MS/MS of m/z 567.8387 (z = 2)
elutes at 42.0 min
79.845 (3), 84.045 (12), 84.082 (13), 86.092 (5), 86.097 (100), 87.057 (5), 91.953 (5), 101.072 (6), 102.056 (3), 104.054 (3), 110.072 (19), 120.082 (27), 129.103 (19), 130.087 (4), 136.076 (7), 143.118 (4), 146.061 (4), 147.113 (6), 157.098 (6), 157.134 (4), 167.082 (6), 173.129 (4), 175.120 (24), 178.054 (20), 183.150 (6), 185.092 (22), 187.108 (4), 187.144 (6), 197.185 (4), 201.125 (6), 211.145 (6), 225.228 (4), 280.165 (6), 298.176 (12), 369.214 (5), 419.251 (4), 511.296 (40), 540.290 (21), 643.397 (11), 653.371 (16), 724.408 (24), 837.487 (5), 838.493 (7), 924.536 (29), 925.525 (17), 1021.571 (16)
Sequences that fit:
#1 IPSLAIHLDR, 99%
Modified residues: none; Chemical formula: C51H87N15O14; Calculated mass: 1133.6557 Da; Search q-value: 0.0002; Source protein: Aspartyl aminopeptidase (dnpep, Q54M70); Location: 153-162; Protein's organism: Dictyostelium discoideum; Observed mass: 1133.663 Da
Marked peaks: imm L/I at 86.097, imm H at 110.072, PS-28 internal at 157.098, PS-18 internal at 167.082, SL-28 internal at 173.129, y1 at 175.120, a2 at 183.150, PS internal at 185.092, SL internal at 201.125, b2 at 211.145, b3-18 at 280.165, b3 at 298.176, PSLA internal at 369.214, y7(2+) at 419.251, y9(2+) at 511.296, y4 at 540.290, y5 at 653.371, y6 at 724.408, y7 at 837.487, y8 at 924.536, y9 at 1021.571

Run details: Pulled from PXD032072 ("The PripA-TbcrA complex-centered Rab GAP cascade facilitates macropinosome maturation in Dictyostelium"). The sample is from Dictyostelium discoideum. The study identifies the PripA-TbcrA complex acting as a Rab GAP cascade during macropinosome maturation in Dictyostelium. Proteins bound to PripA-GFP were pulled down with anti-GFP beads, separated by SDS-PAGE, and each lane was cut into three slices for LC-MS/MS. The protease here was trypsin. Instrument: Q Exactive, HCD.